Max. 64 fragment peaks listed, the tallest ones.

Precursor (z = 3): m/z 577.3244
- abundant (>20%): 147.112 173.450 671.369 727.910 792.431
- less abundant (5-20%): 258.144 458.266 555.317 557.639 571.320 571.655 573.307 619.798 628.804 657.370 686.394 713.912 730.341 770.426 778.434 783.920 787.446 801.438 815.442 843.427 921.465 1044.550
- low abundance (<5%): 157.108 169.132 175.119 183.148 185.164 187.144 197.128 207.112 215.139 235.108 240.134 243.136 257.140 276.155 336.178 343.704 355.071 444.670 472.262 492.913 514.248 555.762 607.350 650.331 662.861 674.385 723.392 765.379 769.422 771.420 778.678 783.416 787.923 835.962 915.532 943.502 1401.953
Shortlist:
1. RPFATLEQLREIEK	0.99
Formula: C77H128N22O23; Error: -0.5 ppm; Share of listed intensity explained: 60%; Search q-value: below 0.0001; Neutral mass: 1728.951 Da; Residues whose order the peaks leave open: P2-A4, R10-E11
Fragment matches:
- y1, 147.11
- internal-TL-CO, 187.14
- internal-TL-H2O, 197.13
- internal-TL, 215.14
- internal-LE, 243.14
- y2-H2O, 258.14
- y2, 276.16
- b6++, 343.70
- y7++, 458.27
- b4, 472.26
- parent-H2O+++, 571.32
- parent-NH3+++, 571.66
- b5, 573.31
- b11-NH3++, 662.86
- b11++, 671.37
- y5, 674.39
- b6, 686.39
- b12++, 727.91
- y13-H2O++, 778.43
- b13-H2O++, 783.42
- b13-NH3++, 783.92
- y13++, 787.45
- b13++, 792.43
- b7, 815.44
- y7, 915.53
- b8, 943.50

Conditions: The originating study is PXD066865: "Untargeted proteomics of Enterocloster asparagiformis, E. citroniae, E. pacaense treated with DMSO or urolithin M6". Conditions of this sample: material: cell lysate; treatment: vehicle (DMSO); time: 4 h. Enzyme used for proteolysis: trypsin. Instrument of acquisition: Orbitrap Fusion.